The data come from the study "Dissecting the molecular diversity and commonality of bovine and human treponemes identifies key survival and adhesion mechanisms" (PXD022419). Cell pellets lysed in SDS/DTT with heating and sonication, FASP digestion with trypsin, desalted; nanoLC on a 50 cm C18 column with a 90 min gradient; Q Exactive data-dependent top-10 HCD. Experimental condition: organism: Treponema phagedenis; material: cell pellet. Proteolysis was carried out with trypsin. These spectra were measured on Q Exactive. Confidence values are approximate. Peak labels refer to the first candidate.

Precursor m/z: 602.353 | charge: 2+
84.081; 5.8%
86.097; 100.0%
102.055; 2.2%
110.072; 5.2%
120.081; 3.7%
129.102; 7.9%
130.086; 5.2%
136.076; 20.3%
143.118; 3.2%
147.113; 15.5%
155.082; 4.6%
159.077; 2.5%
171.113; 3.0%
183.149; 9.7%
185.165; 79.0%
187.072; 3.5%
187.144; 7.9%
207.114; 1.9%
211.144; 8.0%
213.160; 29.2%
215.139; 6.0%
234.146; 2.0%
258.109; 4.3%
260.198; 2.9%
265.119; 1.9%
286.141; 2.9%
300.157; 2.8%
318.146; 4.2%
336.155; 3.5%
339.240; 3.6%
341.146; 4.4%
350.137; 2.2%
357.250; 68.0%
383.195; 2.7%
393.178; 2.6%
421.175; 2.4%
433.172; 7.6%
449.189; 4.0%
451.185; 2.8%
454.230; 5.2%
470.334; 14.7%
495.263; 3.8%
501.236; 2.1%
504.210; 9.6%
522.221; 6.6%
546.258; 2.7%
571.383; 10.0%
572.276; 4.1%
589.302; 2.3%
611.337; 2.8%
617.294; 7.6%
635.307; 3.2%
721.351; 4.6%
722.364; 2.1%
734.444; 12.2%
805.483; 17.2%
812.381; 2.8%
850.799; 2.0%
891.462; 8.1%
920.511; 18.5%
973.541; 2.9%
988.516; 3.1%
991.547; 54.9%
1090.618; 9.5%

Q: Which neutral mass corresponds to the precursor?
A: 1202.691 Da; that is (m/z − 1.00728) times 2.

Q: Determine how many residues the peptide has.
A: Residues: 11.

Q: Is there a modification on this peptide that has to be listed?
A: No modification to report.

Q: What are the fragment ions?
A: 147.113 (y1+), 260.198 (y2+), 357.250 (y3+), 470.334 (y4+), 571.383 (y5+), 734.444 (y6+), 805.483 (y7+), 920.511 (y8+), 991.547 (y9+), 1090.618 (y10+), 213.160 (b2+), 129.102 (y1-H2O+), 130.086 (y1-NH3+), 339.240 (y3-H2O+), 973.541 (y9-H2O+), 185.165 (a2+), 143.118 (int(VA-CO)), 159.077 (int(AD-CO)), 171.113 (int(VA)), 183.149 (int(LP-CO)), 187.072 (int(AD)), 187.144 (int(TL-CO)), 211.144 (int(LP)), 215.139 (int(TL)), 258.109 (int(ADA)), 265.119 (int(YT)), 286.141 (int(VAD)), 318.146 (int(AYT-H2O)), 336.155 (int(AYT)), 350.137 (int(DAY)), 421.175 (int(ADAY)), 451.185 (int(DAYT)), 84.081 (Imm-K-NH3), 86.097 (Imm-L/I), 136.076 (Imm-Y)

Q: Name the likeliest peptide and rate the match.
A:
* IVADAYTLPIK (99%)